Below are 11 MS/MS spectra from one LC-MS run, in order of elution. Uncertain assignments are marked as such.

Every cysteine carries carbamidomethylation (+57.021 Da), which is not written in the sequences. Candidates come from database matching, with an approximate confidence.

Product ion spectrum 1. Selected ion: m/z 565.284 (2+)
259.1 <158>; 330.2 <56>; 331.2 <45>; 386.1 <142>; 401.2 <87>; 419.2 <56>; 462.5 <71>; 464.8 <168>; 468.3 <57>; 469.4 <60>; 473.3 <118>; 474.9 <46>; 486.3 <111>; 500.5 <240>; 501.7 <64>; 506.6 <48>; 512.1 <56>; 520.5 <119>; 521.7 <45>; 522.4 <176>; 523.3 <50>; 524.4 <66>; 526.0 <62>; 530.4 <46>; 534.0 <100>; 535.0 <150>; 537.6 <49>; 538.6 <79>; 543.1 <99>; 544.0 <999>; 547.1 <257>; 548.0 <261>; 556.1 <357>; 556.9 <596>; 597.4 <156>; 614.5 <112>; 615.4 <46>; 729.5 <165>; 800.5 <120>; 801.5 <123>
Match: (+43.01)-SAGAADQPNKK
Conf.: good, 85%
Alternative assignments: none close
Annotated peaks: b3 259.1, b4 330.2, b5 401.2, y9^2 464.8, y4-18 468.3, y4 486.3, y10^2 500.5, p-18^2 556.1, y5 614.5, y5+i 615.4, y6 729.5, y7 800.5

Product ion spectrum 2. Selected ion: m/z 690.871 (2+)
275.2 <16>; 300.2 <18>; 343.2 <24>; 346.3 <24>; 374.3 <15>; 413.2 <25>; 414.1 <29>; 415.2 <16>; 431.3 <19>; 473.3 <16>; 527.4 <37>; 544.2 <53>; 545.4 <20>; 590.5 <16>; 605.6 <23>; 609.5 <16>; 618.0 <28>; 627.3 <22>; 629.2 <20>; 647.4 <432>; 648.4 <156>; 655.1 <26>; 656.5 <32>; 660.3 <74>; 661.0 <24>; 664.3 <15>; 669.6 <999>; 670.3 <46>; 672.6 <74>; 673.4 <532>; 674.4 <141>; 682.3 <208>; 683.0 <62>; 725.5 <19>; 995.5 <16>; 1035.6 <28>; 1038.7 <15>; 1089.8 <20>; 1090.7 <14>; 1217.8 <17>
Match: RADAAK(+43.01)HLEAGAK
Conf.: speculative, 35%
Alternative assignments: none close
Annotated peaks: b3 343.2, y4 346.3, b4 414.1, b12^2 618.0, b6 656.5, b9 1035.6

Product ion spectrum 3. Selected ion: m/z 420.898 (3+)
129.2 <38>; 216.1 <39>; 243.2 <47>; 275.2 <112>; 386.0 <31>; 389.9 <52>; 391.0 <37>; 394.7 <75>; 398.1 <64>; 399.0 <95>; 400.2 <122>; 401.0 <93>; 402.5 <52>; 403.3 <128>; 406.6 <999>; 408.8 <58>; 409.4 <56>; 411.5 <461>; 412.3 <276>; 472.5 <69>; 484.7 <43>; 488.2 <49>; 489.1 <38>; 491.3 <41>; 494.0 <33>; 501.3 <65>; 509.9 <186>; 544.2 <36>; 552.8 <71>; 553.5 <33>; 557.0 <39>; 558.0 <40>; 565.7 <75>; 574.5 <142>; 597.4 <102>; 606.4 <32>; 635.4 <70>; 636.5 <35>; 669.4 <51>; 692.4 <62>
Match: (+43.01)-IEKLNETDKK
Conf.: tentative, 40%
Alternative assignments: IEK(+43.01)LNETDKK - tentative, 40%
The fragments leave the site open.
Annotated peaks (top candidate): y2 275.2, y8^2 488.2, y4 491.3, y9^2 552.8, b9^2 558.0

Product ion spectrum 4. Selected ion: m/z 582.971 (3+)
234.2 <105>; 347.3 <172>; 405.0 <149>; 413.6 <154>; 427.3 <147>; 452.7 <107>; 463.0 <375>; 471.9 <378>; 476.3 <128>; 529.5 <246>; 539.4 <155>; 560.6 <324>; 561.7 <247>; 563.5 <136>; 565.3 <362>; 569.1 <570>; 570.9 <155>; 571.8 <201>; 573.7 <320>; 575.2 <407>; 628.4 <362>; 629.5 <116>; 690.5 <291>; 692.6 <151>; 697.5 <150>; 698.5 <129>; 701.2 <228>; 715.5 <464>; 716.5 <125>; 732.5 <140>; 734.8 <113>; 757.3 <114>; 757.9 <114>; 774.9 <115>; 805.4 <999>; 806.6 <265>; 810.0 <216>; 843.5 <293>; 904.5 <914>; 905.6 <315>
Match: (+43.01)-RINSNSKVDDVELSK
Conf.: fair, 80%
Alternative assignments: none close
Annotated peaks: y2 234.2, y3 347.3, b3 427.3, y8^2 452.7, b8-18^2 463.0, b8^2 471.9, y4 476.3, b9^2 529.5, y10^2 560.6, b5 628.4, b5+i 629.5, y6 690.5, b6-18 697.5, b12^2 701.2, b6 715.5, b6+i 716.5, y7 805.4, y7+i 806.6, b7 843.5, y8 904.5, y8+i 905.6

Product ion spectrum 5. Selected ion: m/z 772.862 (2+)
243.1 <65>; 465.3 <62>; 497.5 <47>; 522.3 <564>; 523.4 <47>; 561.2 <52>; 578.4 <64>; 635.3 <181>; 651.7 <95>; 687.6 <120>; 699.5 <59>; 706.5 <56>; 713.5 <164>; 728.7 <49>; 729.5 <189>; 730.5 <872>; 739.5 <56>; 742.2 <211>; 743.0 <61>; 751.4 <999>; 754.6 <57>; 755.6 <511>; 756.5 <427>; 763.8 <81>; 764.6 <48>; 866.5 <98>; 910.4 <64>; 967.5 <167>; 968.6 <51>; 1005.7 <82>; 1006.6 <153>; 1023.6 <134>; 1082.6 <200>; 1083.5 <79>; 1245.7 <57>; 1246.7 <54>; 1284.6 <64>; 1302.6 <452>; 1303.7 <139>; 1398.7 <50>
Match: (+43.01)-AKGYDTCAIGGFNK
Conf.: tentative, 55%
Alternative assignments: AK(+43.01)GYDTCAIGGFNK - speculative, 30%
The fragments leave the site open.
Annotated peaks (top candidate): y4 465.3, y5 522.3, y5+i 523.4, b5-17 561.2, b5 578.4, y6 635.3, y12^2 651.7, y7 706.5, p-18^2 763.8, y8 866.5, b8 910.4, y9 967.5, y9+i 968.6, b9-17 1006.6, b9 1023.6, y10 1082.6, y10+i 1083.5, y11 1245.7, y11+i 1246.7, y12 1302.6, y12+i 1303.7, b13 1398.7

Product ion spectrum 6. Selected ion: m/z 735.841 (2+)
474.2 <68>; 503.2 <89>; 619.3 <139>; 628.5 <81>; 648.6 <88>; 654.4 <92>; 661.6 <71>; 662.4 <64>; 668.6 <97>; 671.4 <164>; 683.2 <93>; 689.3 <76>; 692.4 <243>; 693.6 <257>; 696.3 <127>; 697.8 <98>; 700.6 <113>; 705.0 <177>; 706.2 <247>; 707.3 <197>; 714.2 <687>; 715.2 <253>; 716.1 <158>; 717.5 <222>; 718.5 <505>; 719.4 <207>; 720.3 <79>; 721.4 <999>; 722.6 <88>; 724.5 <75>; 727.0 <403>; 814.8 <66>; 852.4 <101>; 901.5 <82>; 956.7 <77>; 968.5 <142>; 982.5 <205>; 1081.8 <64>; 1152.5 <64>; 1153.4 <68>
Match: (+43.01)-SATSIDAYAETNGK
Conf.: speculative, 30%
Alternative assignments: none close
Annotated peaks: b5 503.2, y6 619.3, b7 689.3, p-18^2 727.0, b8 852.4, y9 968.5, y10 1081.8, b11 1153.4

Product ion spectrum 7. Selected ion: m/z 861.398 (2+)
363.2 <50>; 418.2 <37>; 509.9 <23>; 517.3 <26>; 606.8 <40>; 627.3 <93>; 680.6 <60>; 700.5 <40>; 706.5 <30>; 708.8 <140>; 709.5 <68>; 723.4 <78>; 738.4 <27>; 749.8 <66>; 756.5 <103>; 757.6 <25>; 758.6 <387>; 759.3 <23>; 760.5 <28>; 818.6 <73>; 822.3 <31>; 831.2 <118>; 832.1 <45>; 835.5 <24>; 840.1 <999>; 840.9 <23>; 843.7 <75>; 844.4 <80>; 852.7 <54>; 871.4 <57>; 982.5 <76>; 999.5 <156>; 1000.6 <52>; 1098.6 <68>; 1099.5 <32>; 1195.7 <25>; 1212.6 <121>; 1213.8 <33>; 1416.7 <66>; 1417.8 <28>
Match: (+43.01)-YVGFNVQDETQNHK
Conf.: good, 85%
Alternative assignments: none close
Annotated peaks: b3 363.2, y10^2 606.8, y5 627.3, y11^2 680.6, b6-17 706.5, y12^2 708.8, b6 723.4, y6-18 738.4, y6 756.5, y6+i 757.6, y13^2 758.6, y7 871.4, y8-17 982.5, y8 999.5, y8+i 1000.6, y9 1098.6, y9+i 1099.5, y10 1212.6, y10+i 1213.8, y12 1416.7, y12+i 1417.8

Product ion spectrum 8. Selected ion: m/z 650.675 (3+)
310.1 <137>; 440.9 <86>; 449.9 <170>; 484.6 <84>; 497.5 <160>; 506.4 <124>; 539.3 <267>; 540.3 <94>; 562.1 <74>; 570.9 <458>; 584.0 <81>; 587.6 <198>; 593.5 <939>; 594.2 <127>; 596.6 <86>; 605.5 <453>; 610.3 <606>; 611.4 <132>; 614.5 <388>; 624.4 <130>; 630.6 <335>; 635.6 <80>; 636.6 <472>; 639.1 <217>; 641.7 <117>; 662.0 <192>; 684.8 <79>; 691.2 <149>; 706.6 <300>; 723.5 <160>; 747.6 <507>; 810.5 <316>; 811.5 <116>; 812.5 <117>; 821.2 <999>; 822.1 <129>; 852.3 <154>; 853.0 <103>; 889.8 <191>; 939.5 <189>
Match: (+43.01)-EHFIRATLESLAYQTK
Conf.: fair, 80%
Alternative assignments: none close
Annotated peaks: b2 310.1, b7^2 449.9, b8-18^2 497.5, b8^2 506.4, y4 539.3, y4+i 540.3, b9^2 570.9, y15^3 593.5, b10-18^2 605.5, y5 610.3, y5+i 611.4, b10^2 614.5, b11-18^2 662.0, y12^2 691.2, b12^2 706.6, y6 723.5, y13^2 747.6, y7 810.5, y7+i 811.5, y14^2 821.2, b14^2 852.3, y15^2 889.8, y8 939.5

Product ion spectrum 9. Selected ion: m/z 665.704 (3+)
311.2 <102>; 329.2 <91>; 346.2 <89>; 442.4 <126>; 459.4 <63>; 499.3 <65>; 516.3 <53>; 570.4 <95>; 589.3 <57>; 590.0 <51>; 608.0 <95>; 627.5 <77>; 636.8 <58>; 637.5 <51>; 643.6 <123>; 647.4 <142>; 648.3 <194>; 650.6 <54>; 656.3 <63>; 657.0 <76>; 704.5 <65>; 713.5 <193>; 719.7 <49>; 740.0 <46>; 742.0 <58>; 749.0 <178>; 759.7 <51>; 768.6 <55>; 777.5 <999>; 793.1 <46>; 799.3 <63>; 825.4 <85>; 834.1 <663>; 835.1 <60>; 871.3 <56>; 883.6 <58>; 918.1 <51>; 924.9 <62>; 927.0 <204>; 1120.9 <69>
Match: (+43.01)-VSVIGAGFTGATTAFLIAQK
Conf.: good, 85%
Alternative assignments: none close
Annotated peaks: b3-18 311.2, b3 329.2, y3 346.2, b4 442.4, y4 459.4, b5 499.3, b6 570.4, b7 627.5, y14^2 713.5, y6 719.7, y15-18^2 740.0, y15^2 749.0, y16-18^2 768.6, y16^2 777.5, y17^2 834.1, y18^2 883.6, y19-18^2 918.1, y19^2 927.0

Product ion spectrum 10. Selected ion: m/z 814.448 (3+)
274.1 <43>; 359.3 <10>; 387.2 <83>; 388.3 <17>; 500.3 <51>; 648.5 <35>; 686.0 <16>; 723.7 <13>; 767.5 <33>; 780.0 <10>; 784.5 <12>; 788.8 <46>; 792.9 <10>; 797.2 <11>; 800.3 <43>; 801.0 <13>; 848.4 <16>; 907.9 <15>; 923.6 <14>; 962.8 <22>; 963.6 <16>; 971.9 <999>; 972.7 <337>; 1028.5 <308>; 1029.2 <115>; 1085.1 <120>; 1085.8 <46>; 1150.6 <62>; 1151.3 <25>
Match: (+43.01)-VMIIPTDEEVMIARDVVRLAK
Conf.: tentative, 40%
Alternative assignments: none close
Annotated peaks: b2 274.1, b3 387.2, b3+i 388.3, b4 500.3, y17^2 971.9, y18^2 1028.5, y19^2 1085.1, y20^2 1150.6

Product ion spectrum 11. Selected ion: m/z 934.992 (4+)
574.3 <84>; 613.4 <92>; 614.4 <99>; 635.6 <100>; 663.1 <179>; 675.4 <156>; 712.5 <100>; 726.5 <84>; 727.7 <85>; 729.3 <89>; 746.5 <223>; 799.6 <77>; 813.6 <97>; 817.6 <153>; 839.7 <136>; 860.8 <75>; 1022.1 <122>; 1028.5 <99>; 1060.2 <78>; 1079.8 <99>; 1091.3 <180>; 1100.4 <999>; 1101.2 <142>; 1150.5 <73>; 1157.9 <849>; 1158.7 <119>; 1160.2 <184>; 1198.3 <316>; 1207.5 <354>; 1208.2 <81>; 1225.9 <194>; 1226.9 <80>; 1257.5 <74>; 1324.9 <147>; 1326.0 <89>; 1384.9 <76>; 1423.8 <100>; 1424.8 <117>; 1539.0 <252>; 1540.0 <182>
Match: (+43.01)-EILDVIIKEEVVDPEDIDMLQDLVLAATNEALK
Conf.: speculative, 35%
Alternative assignments: none close
Annotated peaks: y5 574.3, b5 613.4, b11^2 663.1, y6 675.4, b12^2 712.5, b6 726.5, y7 746.5, y8-18 799.6, y8 817.6, b7 839.7, b9-17 1079.8, y20-18^2 1091.3, y20^2 1100.4, y21^2 1157.9, y22-18^2 1198.3, y22^2 1207.5, b10 1225.9, b10+i 1226.9, b11 1324.9, b11+i 1326.0, b12 1423.8, b13 1539.0, b13+i 1540.0

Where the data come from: The material is from Bacillus subtilis subsp. subtilis str. 168. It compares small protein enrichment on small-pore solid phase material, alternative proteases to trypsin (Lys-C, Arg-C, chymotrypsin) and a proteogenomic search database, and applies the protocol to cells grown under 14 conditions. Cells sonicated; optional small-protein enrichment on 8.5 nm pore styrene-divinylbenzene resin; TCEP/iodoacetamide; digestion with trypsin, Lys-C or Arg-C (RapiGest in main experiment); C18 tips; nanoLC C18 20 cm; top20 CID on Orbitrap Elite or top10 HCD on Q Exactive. Recorded for this sample: strain: 168 trp+; material: cells; extract: Lys-C digest; method: LTQ Orbitrap Elite, CID. Digestion protease: trypsin. The method of fragmentation was CID. MS2 resolution: low (0.5 m/z tolerance).